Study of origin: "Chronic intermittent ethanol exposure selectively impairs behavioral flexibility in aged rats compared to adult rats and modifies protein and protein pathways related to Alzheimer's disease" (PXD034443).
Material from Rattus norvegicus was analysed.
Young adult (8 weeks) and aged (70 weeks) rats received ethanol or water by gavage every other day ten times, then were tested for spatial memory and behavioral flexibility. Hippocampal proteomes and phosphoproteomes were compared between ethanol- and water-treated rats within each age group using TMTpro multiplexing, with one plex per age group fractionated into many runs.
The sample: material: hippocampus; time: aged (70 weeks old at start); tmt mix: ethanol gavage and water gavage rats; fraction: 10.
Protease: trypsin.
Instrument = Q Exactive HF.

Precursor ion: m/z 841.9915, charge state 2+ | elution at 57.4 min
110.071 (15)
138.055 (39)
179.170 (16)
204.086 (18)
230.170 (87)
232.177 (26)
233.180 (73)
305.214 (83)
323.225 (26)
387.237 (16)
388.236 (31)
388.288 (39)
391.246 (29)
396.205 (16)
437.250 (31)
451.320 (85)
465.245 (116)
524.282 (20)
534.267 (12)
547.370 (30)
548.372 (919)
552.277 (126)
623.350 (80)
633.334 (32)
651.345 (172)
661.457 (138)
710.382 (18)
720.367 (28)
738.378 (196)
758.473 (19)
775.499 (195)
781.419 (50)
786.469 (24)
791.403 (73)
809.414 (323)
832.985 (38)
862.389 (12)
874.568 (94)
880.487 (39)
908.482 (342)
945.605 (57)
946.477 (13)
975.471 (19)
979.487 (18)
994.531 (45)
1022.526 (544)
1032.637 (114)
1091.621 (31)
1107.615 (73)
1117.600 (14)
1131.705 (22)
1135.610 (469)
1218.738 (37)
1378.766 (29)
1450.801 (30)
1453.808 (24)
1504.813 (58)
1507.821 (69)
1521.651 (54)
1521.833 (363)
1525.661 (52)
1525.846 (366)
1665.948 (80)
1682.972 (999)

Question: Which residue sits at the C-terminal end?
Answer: K (lysine).

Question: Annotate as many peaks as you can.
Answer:
  1682.972 prec
  548.372 y2
  1022.526 b7
  1135.610 b8
  908.482 b6
  809.414 b5
  738.378 b4
  775.499 y4
  651.345 b3
  661.457 y3
  552.277 b2
  465.245 b1
  1032.637 y7
  874.568 y5
  451.320 y1
  305.214 intact tag
  623.350 a3
  791.403 b5-H2O
  1107.615 a8
  945.605 y6
  781.419 a5
  994.531 a7
  880.487 a6
  832.985 prec-H2O(2+)
  1218.738 y9
  633.334 b3-H2O
  437.250 a1
  720.367 b4-H2O
  1131.705 y8
  524.282 a2
  758.473 y4-NH3
  710.382 a4
  1117.600 b8-H2O
  534.267 b2-H2O

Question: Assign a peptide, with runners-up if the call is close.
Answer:
1. (tmtpro)-C(cam)SVSAVNLPK(tmtpro) | 99%

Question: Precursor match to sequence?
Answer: Taking 841.9914 as the calculated m/z, the error equals +0.1 ppm.

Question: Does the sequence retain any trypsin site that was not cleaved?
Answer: Zero missed sites.